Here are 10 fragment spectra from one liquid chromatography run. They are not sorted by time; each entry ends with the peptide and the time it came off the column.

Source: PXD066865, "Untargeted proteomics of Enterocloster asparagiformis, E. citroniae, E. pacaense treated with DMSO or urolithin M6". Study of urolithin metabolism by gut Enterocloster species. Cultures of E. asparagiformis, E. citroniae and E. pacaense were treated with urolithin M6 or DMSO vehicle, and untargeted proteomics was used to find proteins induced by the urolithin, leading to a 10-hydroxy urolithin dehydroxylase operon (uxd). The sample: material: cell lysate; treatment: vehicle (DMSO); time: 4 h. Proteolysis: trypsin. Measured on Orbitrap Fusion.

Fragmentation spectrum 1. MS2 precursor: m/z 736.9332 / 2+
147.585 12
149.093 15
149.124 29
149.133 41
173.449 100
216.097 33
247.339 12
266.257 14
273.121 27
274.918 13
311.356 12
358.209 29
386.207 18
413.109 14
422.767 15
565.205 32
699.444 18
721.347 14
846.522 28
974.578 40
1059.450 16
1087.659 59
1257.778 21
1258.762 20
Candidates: {"SQGILQFIINLAR": 0.99}
Assigned peaks:
147.585 12 <?>
149.093 15 <?>
149.124 29 <?>
149.133 41 <?>
173.449 100 <?>
216.097 33 <b2>
247.339 12 <?>
266.257 14 <?>
273.121 27 <b3>
274.918 13 <?>
311.356 12 <?>
358.209 29 <a4>
386.207 18 <b4>
413.109 14 <?>
422.767 15 <?>
565.205 32 <?>
699.444 18 <y6>
721.347 14 <?>
846.522 28 <y7>
974.578 40 <y8>
1059.450 16 <?>
1087.659 59 <y9>
1257.778 21 <y11>
1258.762 20 <?>
Eluted at 166.3 min

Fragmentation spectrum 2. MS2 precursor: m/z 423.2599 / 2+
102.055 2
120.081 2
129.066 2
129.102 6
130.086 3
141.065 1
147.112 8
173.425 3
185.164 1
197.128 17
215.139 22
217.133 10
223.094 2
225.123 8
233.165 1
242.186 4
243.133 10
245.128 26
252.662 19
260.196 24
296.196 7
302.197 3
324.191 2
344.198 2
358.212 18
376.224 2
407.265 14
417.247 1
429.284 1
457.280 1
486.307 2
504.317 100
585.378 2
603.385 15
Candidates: {"ELVPFLK": 0.99}
Assigned peaks:
102.055 2 <a1>
120.081 2 <Imm-F>
129.066 2 <?>
129.102 6 <y1-H2O>
130.086 3 <y1-NH3>
141.065 1 <?>
147.112 8 <y1>
173.425 3 <?>
185.164 1 <?>
197.128 17 <internal VP>
215.139 22 <a2>
217.133 10 <internal PF-CO>
223.094 2 <?>
225.123 8 <b2-H2O>
233.165 1 <?>
242.186 4 <y2-H2O>
243.133 10 <b2>
245.128 26 <internal PF>
252.662 19 <y4^2>
260.196 24 <y2>
296.196 7 <?>
302.197 3 <y5^2>
324.191 2 <b3-H2O>
344.198 2 <internal VPF>
358.212 18 <internal PFL>
376.224 2 <?>
407.265 14 <y3>
417.247 1 <?>
429.284 1 <?>
457.280 1 <internal LVPF>
486.307 2 <y4-H2O>
504.317 100 <y4>
585.378 2 <?>
603.385 15 <y5>
Eluted at 105.5 min

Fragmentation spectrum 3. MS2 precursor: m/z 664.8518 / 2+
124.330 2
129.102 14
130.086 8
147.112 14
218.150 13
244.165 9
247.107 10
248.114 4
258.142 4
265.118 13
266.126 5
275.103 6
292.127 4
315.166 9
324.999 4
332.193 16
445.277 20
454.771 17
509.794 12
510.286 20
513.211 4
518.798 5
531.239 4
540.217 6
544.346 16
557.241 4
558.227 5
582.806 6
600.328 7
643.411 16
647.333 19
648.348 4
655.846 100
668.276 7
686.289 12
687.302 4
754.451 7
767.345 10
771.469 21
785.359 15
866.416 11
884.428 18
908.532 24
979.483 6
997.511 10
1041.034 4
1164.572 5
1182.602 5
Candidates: {"EYQHQVVLNAK": 0.99}
Assigned peaks:
124.330 2 <?>
129.102 14 <y1-H2O>
130.086 8 <y1-NH3>
147.112 14 <y1>
218.150 13 <y2>
244.165 9 <?>
247.107 10 <?>
248.114 4 <?>
258.142 4 <?>
265.118 13 <a2>
266.126 5 <internal QH>
275.103 6 <b2-H2O>
292.127 4 <internal YQ>
315.166 9 <y3-NH3>
324.999 4 <?>
332.193 16 <y3>
445.277 20 <y4>
454.771 17 <y8^2>
509.794 12 <?>
510.286 20 <y9-NH3^2>
513.211 4 <?>
518.798 5 <y9^2>
531.239 4 <?>
540.217 6 <b4-H2O>
544.346 16 <y5>
557.241 4 <?>
558.227 5 <b4>
582.806 6 <?>
600.328 7 <y10^2>
643.411 16 <y6>
647.333 19 <?>
648.348 4 <?>
655.846 100 <p-H2O^2>
668.276 7 <b5-H2O>
686.289 12 <b5>
687.302 4 <?>
754.451 7 <y7-NH3>
767.345 10 <b6-H2O>
771.469 21 <y7>
785.359 15 <b6>
866.416 11 <b7-H2O>
884.428 18 <b7>
908.532 24 <y8>
979.483 6 <?>
997.511 10 <b8>
1041.034 4 <?>
1164.572 5 <b10-H2O>
1182.602 5 <b10>
Eluted at 46.5 min

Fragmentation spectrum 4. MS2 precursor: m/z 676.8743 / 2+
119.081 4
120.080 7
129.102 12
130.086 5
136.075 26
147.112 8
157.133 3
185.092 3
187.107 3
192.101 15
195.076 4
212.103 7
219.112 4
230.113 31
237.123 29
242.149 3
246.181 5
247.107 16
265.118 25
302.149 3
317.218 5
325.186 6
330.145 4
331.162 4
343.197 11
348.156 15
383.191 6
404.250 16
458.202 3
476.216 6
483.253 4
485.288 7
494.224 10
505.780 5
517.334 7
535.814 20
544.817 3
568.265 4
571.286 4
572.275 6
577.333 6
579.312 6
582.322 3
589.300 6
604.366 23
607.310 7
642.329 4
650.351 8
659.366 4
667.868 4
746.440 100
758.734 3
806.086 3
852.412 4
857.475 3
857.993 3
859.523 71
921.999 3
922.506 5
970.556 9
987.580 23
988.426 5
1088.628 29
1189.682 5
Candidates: {"YTTQLAASISAVK": 0.99}
Assigned peaks:
119.081 4 <?>
120.080 7 <?>
129.102 12 <y1-H2O>
130.086 5 <y1-NH3>
136.075 26 <Imm-Y>
147.112 8 <y1>
157.133 3 <?>
185.092 3 <?>
187.107 3 <?>
192.101 15 <?>
195.076 4 <?>
212.103 7 <internal TQ-H2O>
219.112 4 <?>
230.113 31 <internal TQ>
237.123 29 <a2>
242.149 3 <internal QL>
246.181 5 <y2>
247.107 16 <b2-H2O>
265.118 25 <b2>
302.149 3 <?>
317.218 5 <y3>
325.186 6 <internal TQL-H2O>
330.145 4 <?>
331.162 4 <internal TTQ>
343.197 11 <internal TQL>
348.156 15 <b3-H2O>
383.191 6 <?>
404.250 16 <y4>
458.202 3 <?>
476.216 6 <b4-H2O>
483.253 4 <?>
485.288 7 <y10-H2O^2>
494.224 10 <b4>
505.780 5 <?>
517.334 7 <y5>
535.814 20 <y11-H2O^2>
544.817 3 <y11^2>
568.265 4 <?>
571.286 4 <?>
572.275 6 <?>
577.333 6 <?>
579.312 6 <a5>
582.322 3 <?>
589.300 6 <b5-H2O>
604.366 23 <y6>
607.310 7 <b5>
642.329 4 <?>
650.351 8 <?>
659.366 4 <?>
667.868 4 <p-H2O^2>
746.440 100 <y8>
758.734 3 <?>
806.086 3 <?>
852.412 4 <?>
857.475 3 <?>
857.993 3 <?>
859.523 71 <y9>
921.999 3 <?>
922.506 5 <?>
970.556 9 <y10-NH3>
987.580 23 <y10>
988.426 5 <?>
1088.628 29 <y11>
1189.682 5 <y12>
Eluted at 84.9 min

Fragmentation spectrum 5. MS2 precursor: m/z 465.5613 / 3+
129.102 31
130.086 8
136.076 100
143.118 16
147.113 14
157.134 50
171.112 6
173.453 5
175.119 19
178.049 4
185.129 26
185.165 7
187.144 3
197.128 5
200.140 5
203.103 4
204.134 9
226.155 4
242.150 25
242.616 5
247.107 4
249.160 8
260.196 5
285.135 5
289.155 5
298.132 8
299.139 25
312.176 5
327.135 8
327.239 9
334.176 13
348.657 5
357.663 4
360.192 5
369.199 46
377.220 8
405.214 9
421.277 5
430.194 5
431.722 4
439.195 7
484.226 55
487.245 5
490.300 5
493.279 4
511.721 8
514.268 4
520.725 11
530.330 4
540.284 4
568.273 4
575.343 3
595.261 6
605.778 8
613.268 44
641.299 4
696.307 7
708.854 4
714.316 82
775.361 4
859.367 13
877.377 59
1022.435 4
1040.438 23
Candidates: {"LAGLYYTEDGHR": 0.99}
Assigned peaks:
129.102 31 <?>
130.086 8 <?>
136.076 100 <Imm-Y>
143.118 16 <internal GL-CO>
147.113 14 <?>
157.134 50 <a2>
171.112 6 <internal GL>
173.453 5 <?>
175.119 19 <y1>
178.049 4 <?>
185.129 26 <b2>
185.165 7 <?>
187.144 3 <?>
197.128 5 <?>
200.140 5 <?>
203.103 4 <?>
204.134 9 <?>
226.155 4 <?>
242.150 25 <b3>
242.616 5 <y4^2>
247.107 4 <?>
249.160 8 <?>
260.196 5 <?>
285.135 5 <?>
289.155 5 <?>
298.132 8 <y5-H2O^2>
299.139 25 <internal YY-CO>
312.176 5 <y2>
327.135 8 <internal YY>
327.239 9 <?>
334.176 13 <internal GLY>
348.657 5 <y6-H2O^2>
357.663 4 <y6^2>
360.192 5 <?>
369.199 46 <y3>
377.220 8 <?>
405.214 9 <internal AGLY>
421.277 5 <?>
430.194 5 <?>
431.722 4 <?>
439.195 7 <y7^2>
484.226 55 <y4>
487.245 5 <?>
490.300 5 <?>
493.279 4 <?>
511.721 8 <y8-H2O^2>
514.268 4 <?>
520.725 11 <y8^2>
530.330 4 <?>
540.284 4 <?>
568.273 4 <?>
575.343 3 <?>
595.261 6 <y5-H2O>
605.778 8 <y10^2>
613.268 44 <y5>
641.299 4 <y11^2>
696.307 7 <y6-H2O>
708.854 4 <?>
714.316 82 <y6>
775.361 4 <?>
859.367 13 <y7-H2O>
877.377 59 <y7>
1022.435 4 <y8-H2O>
1040.438 23 <y8>
Eluted at 69.1 min

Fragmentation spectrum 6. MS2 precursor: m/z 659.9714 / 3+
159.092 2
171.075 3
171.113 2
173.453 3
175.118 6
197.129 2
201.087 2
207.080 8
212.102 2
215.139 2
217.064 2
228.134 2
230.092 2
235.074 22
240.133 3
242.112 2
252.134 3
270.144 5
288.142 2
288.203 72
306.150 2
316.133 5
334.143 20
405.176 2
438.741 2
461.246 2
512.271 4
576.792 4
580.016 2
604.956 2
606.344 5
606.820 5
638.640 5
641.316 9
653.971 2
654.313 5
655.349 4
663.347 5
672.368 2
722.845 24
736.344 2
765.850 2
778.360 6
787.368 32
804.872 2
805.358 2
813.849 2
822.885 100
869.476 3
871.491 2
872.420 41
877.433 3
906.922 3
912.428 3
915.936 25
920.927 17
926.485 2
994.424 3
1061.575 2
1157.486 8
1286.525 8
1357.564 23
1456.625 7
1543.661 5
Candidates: {"M(ox)SVAEYEEFGRPYDLR": 0.99}
Assigned peaks:
159.092 2 <?>
171.075 3 <b2-CH4SO>
171.113 2 <internal VA>
173.453 3 <?>
175.118 6 <y1>
197.129 2 <?>
201.087 2 <internal AE>
207.080 8 <a2>
212.102 2 <?>
215.139 2 <?>
217.064 2 <b2-H2O>
228.134 2 <?>
230.092 2 <?>
235.074 22 <b2>
240.133 3 <?>
242.112 2 <?>
252.134 3 <?>
270.144 5 <b3-CH4SO>
288.142 2 <?>
288.203 72 <y2>
306.150 2 <a3>
316.133 5 <b3-H2O>
334.143 20 <b3>
405.176 2 <b4>
438.741 2 <y7^2>
461.246 2 <?>
512.271 4 <y8^2>
576.792 4 <y9^2>
580.016 2 <?>
604.956 2 <?>
606.344 5 <?>
606.820 5 <?>
638.640 5 <p-CH4SO^3>
641.316 9 <y10^2>
653.971 2 <p-H2O^3>
654.313 5 <?>
655.349 4 <?>
663.347 5 <y5>
672.368 2 <?>
722.845 24 <y11^2>
736.344 2 <?>
765.850 2 <?>
778.360 6 <y12-H2O^2>
787.368 32 <y12^2>
804.872 2 <?>
805.358 2 <?>
813.849 2 <?>
822.885 100 <y13^2>
869.476 3 <?>
871.491 2 <?>
872.420 41 <y14^2>
877.433 3 <?>
906.922 3 <y15-H2O^2>
912.428 3 <?>
915.936 25 <y15^2>
920.927 17 <?>
926.485 2 <?>
994.424 3 <?>
1061.575 2 <?>
1157.486 8 <?>
1286.525 8 <?>
1357.564 23 <?>
1456.625 7 <?>
1543.661 5 <?>
Eluted at 94.2 min

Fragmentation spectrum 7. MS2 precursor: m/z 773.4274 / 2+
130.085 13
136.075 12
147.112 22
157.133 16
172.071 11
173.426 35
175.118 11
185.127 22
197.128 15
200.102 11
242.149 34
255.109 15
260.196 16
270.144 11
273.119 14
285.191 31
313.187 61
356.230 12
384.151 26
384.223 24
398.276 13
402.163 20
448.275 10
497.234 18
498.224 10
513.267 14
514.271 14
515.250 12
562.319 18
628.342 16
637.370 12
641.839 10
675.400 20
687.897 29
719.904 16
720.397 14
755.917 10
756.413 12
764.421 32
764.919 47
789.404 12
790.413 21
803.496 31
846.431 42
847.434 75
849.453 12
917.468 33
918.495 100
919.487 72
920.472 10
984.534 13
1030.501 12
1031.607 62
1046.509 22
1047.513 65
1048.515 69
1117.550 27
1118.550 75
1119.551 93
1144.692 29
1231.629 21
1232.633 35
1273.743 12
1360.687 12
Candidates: {"GNTELLDKINSTLK": 0.99}
Assigned peaks:
130.085 13 <y1-NH3>
136.075 12 <?>
147.112 22 <y1>
157.133 16 <?>
172.071 11 <b2>
173.426 35 <?>
175.118 11 <?>
185.127 22 <?>
197.128 15 <?>
200.102 11 <?>
242.149 34 <?>
255.109 15 <b3-H2O>
260.196 16 <y2>
270.144 11 <?>
273.119 14 <b3>
285.191 31 <?>
313.187 61 <?>
356.230 12 <internal KIN>
384.151 26 <b4-H2O>
384.223 24 <?>
398.276 13 <?>
402.163 20 <b4>
448.275 10 <y4>
497.234 18 <b5-H2O>
498.224 10 <b5-NH3>
513.267 14 <?>
514.271 14 <?>
515.250 12 <b5>
562.319 18 <y5>
628.342 16 <?>
637.370 12 <y11^2>
641.839 10 <?>
675.400 20 <y6>
687.897 29 <y12^2>
719.904 16 <?>
720.397 14 <?>
755.917 10 <?>
756.413 12 <?>
764.421 32 <p-H2O^2>
764.919 47 <p-NH3^2>
789.404 12 <?>
790.413 21 <?>
803.496 31 <y7>
846.431 42 <?>
847.434 75 <?>
849.453 12 <?>
917.468 33 <?>
918.495 100 <?>
919.487 72 <?>
920.472 10 <?>
984.534 13 <b9>
1030.501 12 <?>
1031.607 62 <y9>
1046.509 22 <?>
1047.513 65 <?>
1048.515 69 <?>
1117.550 27 <?>
1118.550 75 <?>
1119.551 93 <?>
1144.692 29 <y10>
1231.629 21 <?>
1232.633 35 <?>
1273.743 12 <y11>
1360.687 12 <?>
Another precursor seems to contribute: IAGALAEAGGTLDEVR, 2+, precursor 771.91. Ions: y1 175.118, b2 185.127, b3 242.149, b4 313.187, y7 789.404, y8 846.431, y9 917.468, y10 1046.509, y11 1117.550
Eluted at 93.3 min

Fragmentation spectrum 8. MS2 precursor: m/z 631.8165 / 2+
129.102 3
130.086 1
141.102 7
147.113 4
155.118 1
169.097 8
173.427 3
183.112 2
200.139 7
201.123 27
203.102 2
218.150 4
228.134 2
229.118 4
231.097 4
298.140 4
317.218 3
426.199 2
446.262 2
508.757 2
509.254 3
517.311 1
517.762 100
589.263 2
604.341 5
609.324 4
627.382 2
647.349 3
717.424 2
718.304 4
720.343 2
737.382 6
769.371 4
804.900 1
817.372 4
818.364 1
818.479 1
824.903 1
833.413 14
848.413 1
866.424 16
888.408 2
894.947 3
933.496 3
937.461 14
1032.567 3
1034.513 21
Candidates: {"DIPAEQYEVAK": 0.99}
Assigned peaks:
129.102 3 <y1-H2O>
130.086 1 <y1-NH3>
141.102 7 <internal PA-CO>
147.113 4 <y1>
155.118 1 <?>
169.097 8 <internal PA>
173.427 3 <?>
183.112 2 <?>
200.139 7 <y2-H2O>
201.123 27 <a2>
203.102 2 <?>
218.150 4 <y2>
228.134 2 <?>
229.118 4 <b2>
231.097 4 <?>
298.140 4 <internal PAE>
317.218 3 <y3>
426.199 2 <internal PAEQ>
446.262 2 <y4>
508.757 2 <y9-H2O^2>
509.254 3 <y9-H2O^2+i>
517.311 1 <?>
517.762 100 <y9^2>
589.263 2 <internal PAEQY>
604.341 5 <?>
609.324 4 <y5>
627.382 2 <?>
647.349 3 <?>
717.424 2 <?>
718.304 4 <internal PAEQYE>
720.343 2 <?>
737.382 6 <y6>
769.371 4 <?>
804.900 1 <?>
817.372 4 <b7>
818.364 1 <?>
818.479 1 <?>
824.903 1 <?>
833.413 14 <?>
848.413 1 <y7-H2O>
866.424 16 <y7>
888.408 2 <?>
894.947 3 <?>
933.496 3 <?>
937.461 14 <y8>
1032.567 3 <?>
1034.513 21 <y9>
Eluted at 71.5 min

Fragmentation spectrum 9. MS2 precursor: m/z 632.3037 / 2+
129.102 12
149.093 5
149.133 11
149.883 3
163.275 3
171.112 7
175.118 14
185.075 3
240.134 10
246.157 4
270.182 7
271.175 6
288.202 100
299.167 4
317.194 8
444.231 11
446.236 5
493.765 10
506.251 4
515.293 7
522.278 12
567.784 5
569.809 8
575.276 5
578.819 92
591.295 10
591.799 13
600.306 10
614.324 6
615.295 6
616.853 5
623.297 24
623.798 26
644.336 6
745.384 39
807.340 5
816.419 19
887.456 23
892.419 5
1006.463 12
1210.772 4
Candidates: {"EKNM(ox)GLEEAAR": 0.99}
Assigned peaks:
129.102 12 <?>
149.093 5 <?>
149.133 11 <?>
149.883 3 <?>
163.275 3 <?>
171.112 7 <?>
175.118 14 <y1>
185.075 3 <?>
240.134 10 <b2-H2O>
246.157 4 <y2>
270.182 7 <?>
271.175 6 <?>
288.202 100 <?>
299.167 4 <?>
317.194 8 <y3>
444.231 11 <?>
446.236 5 <y4>
493.765 10 <?>
506.251 4 <?>
515.293 7 <?>
522.278 12 <?>
567.784 5 <y10^2>
569.809 8 <?>
575.276 5 <y5>
578.819 92 <?>
591.295 10 <?>
591.799 13 <?>
600.306 10 <p-CH4SO^2>
614.324 6 <?>
615.295 6 <?>
616.853 5 <?>
623.297 24 <p-H2O^2>
623.798 26 <p-H2O^2+i>
644.336 6 <?>
745.384 39 <y7>
807.340 5 <?>
816.419 19 <?>
887.456 23 <?>
892.419 5 <y8>
1006.463 12 <y9>
1210.772 4 <?>
Eluted at 31.5 min

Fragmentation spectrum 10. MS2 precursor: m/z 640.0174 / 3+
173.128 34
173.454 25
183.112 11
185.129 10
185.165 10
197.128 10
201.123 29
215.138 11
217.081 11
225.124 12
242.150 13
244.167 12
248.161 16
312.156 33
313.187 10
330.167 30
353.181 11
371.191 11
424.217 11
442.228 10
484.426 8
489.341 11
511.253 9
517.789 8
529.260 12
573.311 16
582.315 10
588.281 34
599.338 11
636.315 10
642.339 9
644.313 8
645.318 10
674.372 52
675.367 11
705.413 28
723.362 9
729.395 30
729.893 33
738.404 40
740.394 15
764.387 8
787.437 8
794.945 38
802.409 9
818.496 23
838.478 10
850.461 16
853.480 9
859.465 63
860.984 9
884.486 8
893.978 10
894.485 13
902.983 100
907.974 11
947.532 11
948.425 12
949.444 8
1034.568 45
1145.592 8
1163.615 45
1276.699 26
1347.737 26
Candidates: {"LSELQALESELSEKITK": 0.99}
Assigned peaks:
173.128 34 <a2>
173.454 25 <?>
183.112 11 <b2-H2O>
185.129 10 <internal AL>
185.165 10 <?>
197.128 10 <internal IT-H2O>
201.123 29 <b2>
215.138 11 <internal IT>
217.081 11 <internal SE>
225.124 12 <?>
242.150 13 <internal LQ>
244.167 12 <?>
248.161 16 <y2>
312.156 33 <b3-H2O>
313.187 10 <internal LQA>
330.167 30 <b3>
353.181 11 <internal ELQ-H2O>
371.191 11 <internal ELQ>
424.217 11 <?>
442.228 10 <internal ELQA>
484.426 8 <?>
489.341 11 <y4>
511.253 9 <?>
517.789 8 <y9^2>
529.260 12 <?>
573.311 16 <y10-H2O^2>
582.315 10 <y10^2>
588.281 34 <?>
599.338 11 <?>
636.315 10 <?>
642.339 9 <b6>
644.313 8 <?>
645.318 10 <?>
674.372 52 <y12^2>
675.367 11 <?>
705.413 28 <y6>
723.362 9 <?>
729.395 30 <y13-H2O^2>
729.893 33 <y13-NH3^2>
738.404 40 <y13^2>
740.394 15 <?>
764.387 8 <?>
787.437 8 <?>
794.945 38 <y14^2>
802.409 9 <?>
818.496 23 <y7>
838.478 10 <?>
850.461 16 <y15-H2O^2>
853.480 9 <?>
859.465 63 <y15^2>
860.984 9 <?>
884.486 8 <b8>
893.978 10 <y16-H2O^2>
894.485 13 <y16-H2O^2+i>
902.983 100 <y16^2>
907.974 11 <?>
947.532 11 <y8>
948.425 12 <?>
949.444 8 <?>
1034.568 45 <y9>
1145.592 8 <y10-H2O>
1163.615 45 <y10>
1276.699 26 <y11>
1347.737 26 <y12>
Eluted at 124.7 min